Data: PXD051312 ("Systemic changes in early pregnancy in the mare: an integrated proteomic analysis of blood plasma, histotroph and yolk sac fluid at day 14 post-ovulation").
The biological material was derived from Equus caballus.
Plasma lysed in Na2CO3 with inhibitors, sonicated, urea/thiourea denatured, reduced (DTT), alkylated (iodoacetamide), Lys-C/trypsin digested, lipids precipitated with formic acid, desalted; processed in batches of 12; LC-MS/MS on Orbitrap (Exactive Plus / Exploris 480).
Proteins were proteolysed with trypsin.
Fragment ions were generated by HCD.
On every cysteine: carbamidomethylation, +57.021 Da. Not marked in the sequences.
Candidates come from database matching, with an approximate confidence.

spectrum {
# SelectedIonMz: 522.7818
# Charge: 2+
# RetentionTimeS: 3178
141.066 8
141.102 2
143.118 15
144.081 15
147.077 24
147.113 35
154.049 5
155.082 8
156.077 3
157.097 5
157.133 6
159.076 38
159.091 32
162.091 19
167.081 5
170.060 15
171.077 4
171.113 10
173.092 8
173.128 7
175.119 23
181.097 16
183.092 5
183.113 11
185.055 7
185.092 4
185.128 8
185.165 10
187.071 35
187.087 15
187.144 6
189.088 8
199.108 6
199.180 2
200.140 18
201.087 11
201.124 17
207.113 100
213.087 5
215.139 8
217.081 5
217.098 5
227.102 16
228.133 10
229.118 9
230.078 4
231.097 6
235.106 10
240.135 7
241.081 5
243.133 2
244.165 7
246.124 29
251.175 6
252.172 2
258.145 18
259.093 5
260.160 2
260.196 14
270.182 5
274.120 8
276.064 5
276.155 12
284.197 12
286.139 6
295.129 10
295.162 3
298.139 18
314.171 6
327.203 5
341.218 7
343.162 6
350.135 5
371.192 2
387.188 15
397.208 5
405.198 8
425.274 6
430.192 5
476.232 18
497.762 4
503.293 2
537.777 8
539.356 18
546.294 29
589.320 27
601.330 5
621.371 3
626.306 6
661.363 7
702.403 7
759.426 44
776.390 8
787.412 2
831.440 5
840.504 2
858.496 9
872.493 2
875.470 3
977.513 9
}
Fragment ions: 147.113: y1; 276.155: y2; 405.198: y3; 476.232: y4; 589.320: y5; 295.162: y5(2+); 702.403: y6; 759.426: y7; 858.496: y8; 187.071: b2; 286.139: b3; 343.162: b4; 387.188: y3-H2O; 159.076: a2; 258.145: a3; 228.133: internal AVG; 270.182: internal VGI; 284.197: internal GIL; 314.171: internal LAE; 341.218: internal AVGI
Possible sequences: {"DAVGILAEEK": "99%"}
Precursor mass error: -0.8 ppm
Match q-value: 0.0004
Neutral mass: 1043.549 Da